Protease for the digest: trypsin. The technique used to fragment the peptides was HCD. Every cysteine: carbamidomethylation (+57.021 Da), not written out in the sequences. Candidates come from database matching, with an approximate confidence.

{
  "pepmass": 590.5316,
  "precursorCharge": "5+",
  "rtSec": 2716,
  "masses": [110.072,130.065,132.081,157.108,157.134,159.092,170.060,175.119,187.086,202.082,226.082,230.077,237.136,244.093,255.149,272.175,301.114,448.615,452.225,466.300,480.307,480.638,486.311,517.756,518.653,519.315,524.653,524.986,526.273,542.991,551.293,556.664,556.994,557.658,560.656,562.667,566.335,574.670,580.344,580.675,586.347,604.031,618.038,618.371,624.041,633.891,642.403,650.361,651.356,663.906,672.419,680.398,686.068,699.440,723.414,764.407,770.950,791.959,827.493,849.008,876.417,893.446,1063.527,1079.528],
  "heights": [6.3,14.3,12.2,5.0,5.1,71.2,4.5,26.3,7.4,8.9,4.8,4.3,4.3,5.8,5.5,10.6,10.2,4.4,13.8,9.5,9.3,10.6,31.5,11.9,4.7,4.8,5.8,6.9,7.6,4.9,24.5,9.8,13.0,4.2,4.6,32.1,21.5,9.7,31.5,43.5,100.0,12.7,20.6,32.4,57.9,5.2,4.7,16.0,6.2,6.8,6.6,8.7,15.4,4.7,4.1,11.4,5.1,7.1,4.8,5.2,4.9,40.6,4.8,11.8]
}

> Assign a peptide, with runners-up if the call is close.
SNIHVVNEWIANDISSTKIRRALRR - near certain

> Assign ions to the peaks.
110.07,imm(H)
157.11,y1-18
159.09,imm(W)
175.12,y1
202.08,b2
226.08,int. NE-18
230.08,int. ND
237.14,int. HV
244.09,int. NE
301.11,int. AND
448.62,y11(3+)
452.23,b4
486.31,y12(3+)
524.65,y13(3+)
524.99,y13(3+)+i
551.29,b5
562.67,y14(3+)
586.35,y15(3+)
624.04,y16(3+)
650.36,b6
663.91,y11-17(2+)
672.42,y11(2+)
686.07,y17(3+)
764.41,b7
876.42,b8-17
893.45,b8
1079.53,b9

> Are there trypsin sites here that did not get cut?
Uncut after K18, R20, R21 and R24; total 4.